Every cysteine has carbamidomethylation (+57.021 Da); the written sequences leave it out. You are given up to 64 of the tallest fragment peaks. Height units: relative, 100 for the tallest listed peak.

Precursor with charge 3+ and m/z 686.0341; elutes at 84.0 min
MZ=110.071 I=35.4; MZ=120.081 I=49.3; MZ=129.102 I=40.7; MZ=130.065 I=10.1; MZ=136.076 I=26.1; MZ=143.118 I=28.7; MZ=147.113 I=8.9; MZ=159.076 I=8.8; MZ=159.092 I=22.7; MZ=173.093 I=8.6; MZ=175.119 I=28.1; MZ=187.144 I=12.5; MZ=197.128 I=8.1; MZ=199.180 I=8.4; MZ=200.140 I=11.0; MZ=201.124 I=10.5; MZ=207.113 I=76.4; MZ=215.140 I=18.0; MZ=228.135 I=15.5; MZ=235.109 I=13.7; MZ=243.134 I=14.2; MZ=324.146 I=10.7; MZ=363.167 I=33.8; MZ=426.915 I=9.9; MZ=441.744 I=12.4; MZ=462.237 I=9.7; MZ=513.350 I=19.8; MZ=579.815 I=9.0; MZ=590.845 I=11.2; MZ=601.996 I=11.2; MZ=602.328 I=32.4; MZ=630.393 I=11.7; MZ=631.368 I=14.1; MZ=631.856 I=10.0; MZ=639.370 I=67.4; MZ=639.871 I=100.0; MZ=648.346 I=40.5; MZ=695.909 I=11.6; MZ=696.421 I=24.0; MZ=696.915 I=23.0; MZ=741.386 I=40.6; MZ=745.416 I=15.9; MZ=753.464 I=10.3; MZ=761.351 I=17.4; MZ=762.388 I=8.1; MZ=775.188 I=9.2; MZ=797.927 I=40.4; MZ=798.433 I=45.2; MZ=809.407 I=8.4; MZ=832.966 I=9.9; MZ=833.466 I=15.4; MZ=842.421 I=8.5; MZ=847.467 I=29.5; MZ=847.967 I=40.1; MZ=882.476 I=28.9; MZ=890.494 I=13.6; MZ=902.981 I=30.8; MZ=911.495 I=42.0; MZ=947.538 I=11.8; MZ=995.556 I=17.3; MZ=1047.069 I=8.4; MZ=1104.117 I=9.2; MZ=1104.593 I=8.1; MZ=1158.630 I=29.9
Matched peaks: 175.119 is y1 | 630.393 is y5 | 745.416 is y6 | 882.476 is y7 | 441.744 is y7²⁺ | 995.556 is y8 | 1158.630 is y9 | 579.815 is y9²⁺ | 648.346 is y10²⁺ | 741.386 is y11²⁺ | 797.927 is y12²⁺ | 847.467 is y13²⁺ | 911.495 is y14²⁺ | 235.109 is b2 | 363.167 is b3 | 462.237 is b4 | 902.981 is y14-NH3²⁺ | 207.113 is a2 | 187.144 is internal TL-CO | 197.128 is internal TL-H2O | 200.140 is internal QV-CO | 215.140 is internal TL | 228.135 is internal QV | 324.146 is internal WH | 110.071 is immonium H | 120.081 is immonium F | 136.076 is immonium Y | 159.092 is immonium W | 798.433 is y12²⁺ isotope | 847.967 is y13²⁺ isotope
Candidate peptides:
* SFQVIWHYLHDTLLQR 99%
Modified residues: none
Elemental formula: C97H142N26O24
Error: +5.6 ppm
Bond coverage: 11 of 15
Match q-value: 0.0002
Protein match: Ectonucleotide pyrophosphatase/phosphodiesterase family member 1 (Enpp1, P06802)
Observed mass: 2055.080 Da
Peptide ends: one end was not made by the enzyme

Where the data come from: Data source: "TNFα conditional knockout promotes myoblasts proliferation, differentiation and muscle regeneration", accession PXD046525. Sample origin: Mus musculus. Sample details: material: primary myoblasts; genotype: floxed control (Tnf flox); time: 2 days differentiation; extract: cytoplasmic protein fraction. Protease used: trypsin. MS instrument: Orbitrap Exploris 480 | fragmentation: HCD.